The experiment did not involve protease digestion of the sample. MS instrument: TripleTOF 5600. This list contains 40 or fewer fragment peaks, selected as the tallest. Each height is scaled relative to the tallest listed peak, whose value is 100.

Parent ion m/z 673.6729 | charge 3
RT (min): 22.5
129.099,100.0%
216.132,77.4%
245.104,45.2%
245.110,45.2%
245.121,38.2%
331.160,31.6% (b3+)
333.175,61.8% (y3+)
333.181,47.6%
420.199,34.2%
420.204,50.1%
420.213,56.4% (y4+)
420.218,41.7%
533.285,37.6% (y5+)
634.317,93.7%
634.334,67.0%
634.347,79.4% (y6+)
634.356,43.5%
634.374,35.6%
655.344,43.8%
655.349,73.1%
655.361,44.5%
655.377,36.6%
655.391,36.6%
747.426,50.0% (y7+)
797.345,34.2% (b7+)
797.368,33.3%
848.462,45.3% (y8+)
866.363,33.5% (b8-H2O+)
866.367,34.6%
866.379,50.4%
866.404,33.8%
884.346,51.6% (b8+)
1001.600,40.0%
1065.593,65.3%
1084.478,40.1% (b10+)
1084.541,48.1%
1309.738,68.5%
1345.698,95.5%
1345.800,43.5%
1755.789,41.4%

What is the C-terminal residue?
That is aspartate (D).

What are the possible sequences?
* DSKDSTYSLSSTLTLSKAD | secure, 99%

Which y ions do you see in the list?
y3, y4, y5, y6, y7 and y8.

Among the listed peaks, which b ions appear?
b3, b7, b8 and b10.

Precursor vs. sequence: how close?
By calculation the m/z is 673.6637, which means an error of +13.7 ppm.

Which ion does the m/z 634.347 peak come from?
m/z 634.347 = y6+; the last 6 residues (TLSKAD), charge 1+.